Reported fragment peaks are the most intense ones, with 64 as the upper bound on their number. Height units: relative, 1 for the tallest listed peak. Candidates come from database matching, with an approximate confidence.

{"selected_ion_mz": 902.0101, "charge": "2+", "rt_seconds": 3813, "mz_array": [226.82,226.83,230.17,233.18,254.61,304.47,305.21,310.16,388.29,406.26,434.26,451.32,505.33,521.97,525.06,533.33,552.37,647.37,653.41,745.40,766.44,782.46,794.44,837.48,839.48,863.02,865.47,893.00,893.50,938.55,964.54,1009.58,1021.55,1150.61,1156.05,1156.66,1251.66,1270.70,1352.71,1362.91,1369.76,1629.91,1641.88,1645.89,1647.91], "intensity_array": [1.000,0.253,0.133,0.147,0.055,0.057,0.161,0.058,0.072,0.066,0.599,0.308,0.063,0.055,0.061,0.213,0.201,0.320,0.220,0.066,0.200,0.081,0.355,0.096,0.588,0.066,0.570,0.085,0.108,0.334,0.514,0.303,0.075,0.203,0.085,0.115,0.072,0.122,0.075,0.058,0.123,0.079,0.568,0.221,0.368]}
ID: [TMTpro]-EVNFAVGETTK[TMTpro] (firm)
Monoisotopic mass: 1802.0071 Da
Error: -0.8 ppm
Matched intensity: 64%
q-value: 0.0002
Source protein: Putative UVB-resistance protein (Bd2486, Q6MKB8)
Location: 357-367
Observed mass: 1802.006 Da
Fragment annotation: y_1 = 451.32, y_2 = 552.37, y_3 = 653.41, y_4 = 782.46, y_5 = 839.48, y_6 = 938.55, y_7 = 1009.58, y_8 = 1156.66, y_9 = 1270.70, y_10 = 1369.76, b_1 = 434.26, b_2 = 533.33, b_3 = 647.37, b_4 = 794.44, b_5 = 865.47, b_6 = 964.54, b_7 = 1021.55, b_8 = 1150.61, b_9 = 1251.66, b_10 = 1352.71, a_1 = 406.26, a_2 = 505.33, a_4 = 766.44, a_5 = 837.48, p-H2O 2+ = 893.00, p-NH3 2+ = 893.50, tag ion = 305.21

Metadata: organism=Bdellovibrio bacteriovorus HD100. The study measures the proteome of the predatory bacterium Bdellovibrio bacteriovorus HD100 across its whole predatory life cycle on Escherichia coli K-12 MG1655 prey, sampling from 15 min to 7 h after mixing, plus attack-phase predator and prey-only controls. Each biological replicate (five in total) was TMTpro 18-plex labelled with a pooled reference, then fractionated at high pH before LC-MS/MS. Experimental condition: strain: HD100 and K-12 MG1655; material: cell pellet; genotype: wild type; medium: Ca/HEPES buffer. Digested with trypsin. Spectrometer: Orbitrap Fusion Lumos.